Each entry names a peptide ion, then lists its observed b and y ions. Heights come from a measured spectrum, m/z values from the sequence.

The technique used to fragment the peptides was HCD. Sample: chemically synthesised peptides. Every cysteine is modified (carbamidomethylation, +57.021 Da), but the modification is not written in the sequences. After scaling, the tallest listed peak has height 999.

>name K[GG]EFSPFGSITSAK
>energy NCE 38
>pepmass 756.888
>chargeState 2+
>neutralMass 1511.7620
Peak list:
147.113: 290 y1
218.150: 250 y2
305.182: 270 y3
372.188: 290 b2
406.230: 639 y4
519.314: 120 y5
606.288: 90 b4
606.346: 90 y6
663.367: 330 y7
810.436: 150 y8
850.409: 50 b6
907.488: 999 y9
994.520: 490 y10
1141.589: 370 y11
1270.631: 140 y12

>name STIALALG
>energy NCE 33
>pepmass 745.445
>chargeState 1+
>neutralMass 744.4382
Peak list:
189.123: 190 y2
302.171: 509 b3
373.208: 999 b4
486.292: 350 b5
557.329: 370 b6

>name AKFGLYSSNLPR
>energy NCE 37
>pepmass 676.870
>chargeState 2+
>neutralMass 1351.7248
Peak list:
175.119: 80 y1
200.139: 390 b2
272.172: 240 y2
347.208: 200 b3
385.256: 70 y3
404.229: 50 b4
499.299: 50 y4
517.313: 30 b5
586.331: 140 y5
641.351: 60 y11 2+
673.363: 480 y6
836.426: 739 y7
949.510: 220 y8
1006.532: 869 y9
1153.600: 999 y10

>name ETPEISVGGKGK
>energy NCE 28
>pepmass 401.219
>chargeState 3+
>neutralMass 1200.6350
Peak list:
147.113: 30 y1
195.129: 30 y4 2+
204.134: 106 y2
223.640: 166 y5 2+
231.098: 136 b2
273.174: 45 y6 2+
316.690: 91 y7 2+
332.229: 45 y3
373.232: 106 y8 2+
389.251: 121 y4
437.753: 91 y9 2+
446.272: 999 y5
457.193: 30 b4
486.280: 893 y10 2+
536.803: 15 y11 2+
545.341: 212 y6
632.373: 515 y7
745.457: 378 y8
874.499: 151 y9

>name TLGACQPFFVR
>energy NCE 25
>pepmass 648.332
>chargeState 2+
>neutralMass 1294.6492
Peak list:
175.119: 80 y1
215.139: 360 b2
272.160: 210 b3
274.187: 70 y2
343.198: 120 b4
421.256: 70 y3
477.237: 150 y7 2+
503.228: 40 b5
512.755: 20 y8 2+
541.266: 160 y9 2+
568.324: 30 y4
597.808: 110 y10 2+
631.287: 60 b6
665.377: 759 y5
793.436: 250 y6
953.466: 390 y7
1024.503: 110 y8
1081.525: 999 y9
1121.545: 10 b10

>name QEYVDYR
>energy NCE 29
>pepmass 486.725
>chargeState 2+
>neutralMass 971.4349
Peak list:
175.119: 70 y1
258.108: 60 b2
338.182: 999 y2
358.174: 30 y5 2+
421.172: 30 b3
453.209: 420 y3
552.278: 230 y4
715.341: 350 y5
844.384: 50 y6

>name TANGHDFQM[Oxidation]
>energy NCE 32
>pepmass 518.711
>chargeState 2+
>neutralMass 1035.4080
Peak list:
166.053: 999 y1
173.092: 340 b2
287.135: 30 b3
294.112: 30 y2
372.159: 30 b7 2+
436.188: 50 b8 2+
481.215: 80 b5
596.242: 210 b6
693.266: 70 y5
743.311: 180 b7
750.288: 70 y6
864.331: 180 y7
871.369: 190 b8
935.368: 40 y8

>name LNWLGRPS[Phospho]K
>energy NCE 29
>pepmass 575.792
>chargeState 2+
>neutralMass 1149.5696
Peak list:
147.113: 150 y1
228.134: 410 b2
414.214: 300 b3
527.298: 999 b4
567.265: 120 y4
624.286: 340 y5
737.371: 200 y6
740.420: 90 b6
923.450: 200 y7

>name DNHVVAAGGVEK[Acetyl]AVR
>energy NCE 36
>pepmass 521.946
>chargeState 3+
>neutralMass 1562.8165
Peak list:
175.119: 230 y1
258.169: 20 y4 2+
274.187: 140 y2
322.690: 30 y5 2+
345.224: 290 y3
367.136: 400 b3
466.204: 390 b4
515.330: 450 y4
565.273: 280 b5
636.310: 250 b6
644.373: 999 y5
707.347: 110 b7
743.441: 90 y6
764.369: 50 b8
800.462: 110 y7
821.390: 270 b9
857.484: 170 y8
920.458: 30 b10
928.521: 40 y9
1049.501: 30 b11